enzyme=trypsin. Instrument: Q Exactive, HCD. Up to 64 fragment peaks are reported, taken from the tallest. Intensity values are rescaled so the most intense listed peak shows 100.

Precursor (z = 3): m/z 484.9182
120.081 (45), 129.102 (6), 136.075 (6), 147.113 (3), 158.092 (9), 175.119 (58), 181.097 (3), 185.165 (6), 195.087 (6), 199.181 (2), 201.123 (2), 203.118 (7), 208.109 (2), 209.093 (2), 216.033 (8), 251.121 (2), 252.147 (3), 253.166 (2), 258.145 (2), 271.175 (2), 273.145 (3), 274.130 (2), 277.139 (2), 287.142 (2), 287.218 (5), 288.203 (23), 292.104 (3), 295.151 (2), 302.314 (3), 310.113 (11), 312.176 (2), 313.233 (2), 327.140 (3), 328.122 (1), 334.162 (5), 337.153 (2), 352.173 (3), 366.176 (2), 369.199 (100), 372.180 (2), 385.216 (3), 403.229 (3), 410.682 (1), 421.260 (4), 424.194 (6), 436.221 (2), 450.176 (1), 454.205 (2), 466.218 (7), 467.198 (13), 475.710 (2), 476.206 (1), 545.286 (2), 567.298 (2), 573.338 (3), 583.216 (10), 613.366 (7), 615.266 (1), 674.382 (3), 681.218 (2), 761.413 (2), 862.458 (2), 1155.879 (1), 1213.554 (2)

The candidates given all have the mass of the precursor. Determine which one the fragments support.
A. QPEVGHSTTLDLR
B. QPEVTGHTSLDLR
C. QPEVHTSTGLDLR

C
Totals of matched b and y ions: 3 for A, 3 for B and 7 for C.

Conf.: high
Marked peaks:
- 158.092: y1-NH3
- 175.119: y1
- 208.109: b2-H2O
- 209.093: b2-NH3
- 271.175: y2-NH3
- 287.142: b5-H2O^2+
- 288.203: y2
- 337.153: b3-H2O
- 366.176: internal EVH
- 385.216: y3-H2O
- 403.229: y3
- 436.221: b4-H2O
- 573.338: y5
- 674.382: y6
- 761.413: y7
- 862.458: y8